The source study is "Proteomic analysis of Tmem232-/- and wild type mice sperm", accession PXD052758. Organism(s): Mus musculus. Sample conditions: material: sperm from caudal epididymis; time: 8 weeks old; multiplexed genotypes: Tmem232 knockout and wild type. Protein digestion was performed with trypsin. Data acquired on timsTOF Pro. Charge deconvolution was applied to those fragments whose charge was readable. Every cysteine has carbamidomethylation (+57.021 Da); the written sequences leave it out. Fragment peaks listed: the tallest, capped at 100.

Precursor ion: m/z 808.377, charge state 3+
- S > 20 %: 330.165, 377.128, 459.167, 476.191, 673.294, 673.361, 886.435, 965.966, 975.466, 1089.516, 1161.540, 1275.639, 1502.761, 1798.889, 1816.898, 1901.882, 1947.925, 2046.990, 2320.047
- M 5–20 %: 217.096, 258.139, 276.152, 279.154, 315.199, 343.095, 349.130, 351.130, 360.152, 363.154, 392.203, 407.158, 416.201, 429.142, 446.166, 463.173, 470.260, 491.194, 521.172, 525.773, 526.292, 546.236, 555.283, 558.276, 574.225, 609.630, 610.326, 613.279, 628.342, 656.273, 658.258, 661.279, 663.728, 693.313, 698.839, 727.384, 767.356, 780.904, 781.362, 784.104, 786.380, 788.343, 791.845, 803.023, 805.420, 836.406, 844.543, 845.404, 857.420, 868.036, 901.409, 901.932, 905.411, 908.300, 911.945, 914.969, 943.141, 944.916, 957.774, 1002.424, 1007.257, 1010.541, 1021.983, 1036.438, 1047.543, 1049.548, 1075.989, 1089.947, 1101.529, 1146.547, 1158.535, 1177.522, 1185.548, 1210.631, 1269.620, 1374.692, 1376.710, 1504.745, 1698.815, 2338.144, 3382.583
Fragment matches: y_2-H2O at 258.14, y_2 at 276.15, int. LDT at 330.17, a_3 at 349.13, b_3 at 377.13, int. MEQG at 446.17, b_4-NH3 at 459.17, b_4 at 476.19, int. MVME at 491.19, y_5 at 673.36, y_16-NH3++ at 965.97, y_8 at 1047.54, y_18++ at 1089.52, y_19-NH3++ at 1146.55, y_10 at 1275.64, y_11 at 1374.69, y_12 at 1502.76, y_15-H2O at 1798.89, y_15 at 1816.90, y_16 at 1947.93, y_17 at 2046.99
Likeliest peptide: NMMVMEQGQVLDTICHFLEK
Confidence: confident
Mods: only the fixed ones
Cleavages seen: 10 of 19
Source protein: Maestro heat-like repeat family member 4 (Mroh4, G3X8W1)
Order taken from the database: N1-M2, E6-G8, L11-D12, T13-C15, H16-L18, E19-K20